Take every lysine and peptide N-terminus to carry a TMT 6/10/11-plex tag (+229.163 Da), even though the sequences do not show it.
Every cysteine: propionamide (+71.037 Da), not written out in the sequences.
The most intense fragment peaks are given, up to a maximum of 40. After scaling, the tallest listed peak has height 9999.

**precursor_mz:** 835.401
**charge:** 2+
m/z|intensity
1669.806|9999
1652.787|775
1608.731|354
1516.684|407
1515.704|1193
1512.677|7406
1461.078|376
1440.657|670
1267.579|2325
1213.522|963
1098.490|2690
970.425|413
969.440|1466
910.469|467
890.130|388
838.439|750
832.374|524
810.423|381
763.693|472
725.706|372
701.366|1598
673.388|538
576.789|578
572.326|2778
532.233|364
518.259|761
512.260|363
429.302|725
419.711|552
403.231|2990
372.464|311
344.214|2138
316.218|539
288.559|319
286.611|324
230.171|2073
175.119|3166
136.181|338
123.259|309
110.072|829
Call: NIDEHANEDVER (99%)
Modifications: only the fixed ones
Theoretical neutral mass: 1668.7906 Da
Explained intensity: 69%
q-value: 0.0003
Source protein: Ras-related protein Rab-10 (Rab10, P61027)
Taxon: Mus musculus
Observed mass: 1668.787 Da
Residues the ladder does not order: A6-N7, V10-E11
Ion assignments: parent = 1669.806, y1 = 175.119, y3 = 403.231, b3 = 572.326, y9 = 1098.490, b9 = 1267.579, b1 = 344.214, intact tag = 230.171, b4 = 701.366, y8 = 969.440, y10 = 1213.522, immonium H = 110.072, y4 = 518.259, b5 = 838.439, a2 = 429.302, b8++ = 576.789, a1 = 316.218, y7 = 832.374, b7++ = 512.260

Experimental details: The sample originates from Mus musculus. Sample conditions: material: brain myelin; mixed conditions: wild type and FA2H knockout at 6, 13 and 17 months. Protease for the digest: trypsin. Acquisition was done on LTQ Orbitrap Velos. The peak lists were processed by MaxQuant, which moves fragments of known charge to their 1+ m/z.